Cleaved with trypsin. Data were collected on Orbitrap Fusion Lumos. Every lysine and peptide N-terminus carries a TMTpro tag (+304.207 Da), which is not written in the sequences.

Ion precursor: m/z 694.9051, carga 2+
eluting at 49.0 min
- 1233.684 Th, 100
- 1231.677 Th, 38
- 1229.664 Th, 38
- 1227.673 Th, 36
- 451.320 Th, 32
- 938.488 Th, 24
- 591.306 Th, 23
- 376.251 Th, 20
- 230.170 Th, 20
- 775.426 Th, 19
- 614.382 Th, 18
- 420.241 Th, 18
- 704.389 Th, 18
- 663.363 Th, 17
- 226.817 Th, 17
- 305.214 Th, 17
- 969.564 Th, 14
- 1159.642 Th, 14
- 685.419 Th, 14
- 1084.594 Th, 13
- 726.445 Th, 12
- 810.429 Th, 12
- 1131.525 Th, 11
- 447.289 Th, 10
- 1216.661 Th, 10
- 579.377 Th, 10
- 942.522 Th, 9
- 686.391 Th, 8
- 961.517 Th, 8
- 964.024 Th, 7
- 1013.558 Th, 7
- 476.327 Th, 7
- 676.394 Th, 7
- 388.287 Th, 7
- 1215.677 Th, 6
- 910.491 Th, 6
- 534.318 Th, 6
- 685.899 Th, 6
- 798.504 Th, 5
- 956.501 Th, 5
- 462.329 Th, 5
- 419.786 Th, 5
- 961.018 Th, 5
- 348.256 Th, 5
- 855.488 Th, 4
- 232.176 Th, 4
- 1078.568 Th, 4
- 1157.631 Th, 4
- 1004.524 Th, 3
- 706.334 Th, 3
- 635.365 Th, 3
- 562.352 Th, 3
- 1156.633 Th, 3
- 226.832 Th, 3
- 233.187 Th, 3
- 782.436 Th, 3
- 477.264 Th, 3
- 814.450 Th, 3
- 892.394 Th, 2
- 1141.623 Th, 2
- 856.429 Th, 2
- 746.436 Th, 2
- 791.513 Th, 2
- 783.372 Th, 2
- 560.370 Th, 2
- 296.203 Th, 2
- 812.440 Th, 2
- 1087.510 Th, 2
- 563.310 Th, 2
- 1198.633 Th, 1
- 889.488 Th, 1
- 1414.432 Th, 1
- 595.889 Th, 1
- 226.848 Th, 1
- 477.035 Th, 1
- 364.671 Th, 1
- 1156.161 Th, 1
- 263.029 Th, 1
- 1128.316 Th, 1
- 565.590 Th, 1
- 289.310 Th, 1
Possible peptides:
* AASEFQK (confidence 99%)
PTMs: only the fixed ones; Elemental formula: C50[13C]14H103N11[15N]4O18; Calculated monoisotopic mass: 1387.7957 Da; Error: -0.0 ppm; Share of listed intensity explained: 28%; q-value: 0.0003; Measured neutral mass: 1387.796 Da
Explained peaks: y_1 +K at 451.320, y_2 +Q at 579.377, y_3 +F at 726.445, y_4 +E at 855.488, y_5 +S at 942.522, y_6 +A at 1013.558, b_1 +A at 376.251, b_2 +A at 447.289, b_3 +S at 534.318, b_4 +E at 663.363, b_5 +F at 810.429, b_6 +Q at 938.488, y_2-NH3 at 562.352, a_1 at 348.256, a_4 at 635.365, a_5 at 782.436, a_6 at 910.491, p-H2O²⁺ at 685.899, p-NH3²⁺ at 686.391, tag ion at 305.214